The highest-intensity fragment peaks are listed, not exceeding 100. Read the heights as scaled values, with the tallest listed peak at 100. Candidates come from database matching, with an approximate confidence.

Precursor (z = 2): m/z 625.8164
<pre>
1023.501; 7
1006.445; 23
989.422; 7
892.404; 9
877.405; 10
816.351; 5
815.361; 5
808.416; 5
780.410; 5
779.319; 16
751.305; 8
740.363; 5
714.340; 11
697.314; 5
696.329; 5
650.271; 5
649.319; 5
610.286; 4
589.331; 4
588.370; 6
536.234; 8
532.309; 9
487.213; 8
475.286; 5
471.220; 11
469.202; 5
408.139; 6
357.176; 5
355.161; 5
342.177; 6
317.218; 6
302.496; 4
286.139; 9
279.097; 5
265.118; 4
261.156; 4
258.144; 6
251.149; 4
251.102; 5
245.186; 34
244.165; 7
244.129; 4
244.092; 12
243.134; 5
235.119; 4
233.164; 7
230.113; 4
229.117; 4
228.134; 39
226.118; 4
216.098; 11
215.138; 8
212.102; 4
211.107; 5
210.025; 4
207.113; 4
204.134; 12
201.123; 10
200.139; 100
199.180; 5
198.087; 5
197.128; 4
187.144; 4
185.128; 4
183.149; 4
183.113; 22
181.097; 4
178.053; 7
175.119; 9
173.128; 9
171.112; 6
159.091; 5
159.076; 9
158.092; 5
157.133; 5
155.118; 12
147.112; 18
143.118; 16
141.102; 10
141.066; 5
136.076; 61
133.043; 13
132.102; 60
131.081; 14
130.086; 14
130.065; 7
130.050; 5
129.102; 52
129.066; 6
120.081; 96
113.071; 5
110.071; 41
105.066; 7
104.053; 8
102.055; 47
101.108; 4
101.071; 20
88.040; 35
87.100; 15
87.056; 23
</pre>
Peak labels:
a1 87.056
Imm-D 88.040
Imm-K 101.108
Imm-E 102.055
y1 132.102
Imm-Y 136.076
a2 200.139
b2-NH3 211.107
b2 228.134
y2 245.186
b3 342.177
internal LNE 357.176
internal DYE 408.139
b4 471.220
internal NEKD 487.213
internal EKDY 536.234
b6-H2O 696.329
b6-NH3 697.314
b6 714.340
y6 780.410
b7 877.405
b8-NH3 989.422
b8 1006.445
y8 1023.501
Interpretation: NLNEKDYELL - almost certain
Formula: C55H87N13O20
Calculated monoisotopic mass: 1249.6190 Da
Error: -0.6 ppm
Matched intensity: 42%
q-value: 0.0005
Taxon: Homo sapiens
Precursor neutral mass: 1249.618 Da
Peptide ends: one end was not made by the enzyme
Residues whose order the peaks leave open: N1-L2, K5-D6

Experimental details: The sample analysed here came from Homo sapiens. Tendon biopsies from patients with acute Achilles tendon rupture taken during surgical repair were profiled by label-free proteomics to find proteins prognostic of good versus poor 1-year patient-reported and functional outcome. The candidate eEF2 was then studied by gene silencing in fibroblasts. Recorded for this sample: material: Achilles tendon biopsy; clinical group: acute Achilles tendon rupture; method: C18 nanoLC, Q Exactive HF, data-dependent HCD. The digestion used trypsin. The spectra were recorded with HCD fragmentation.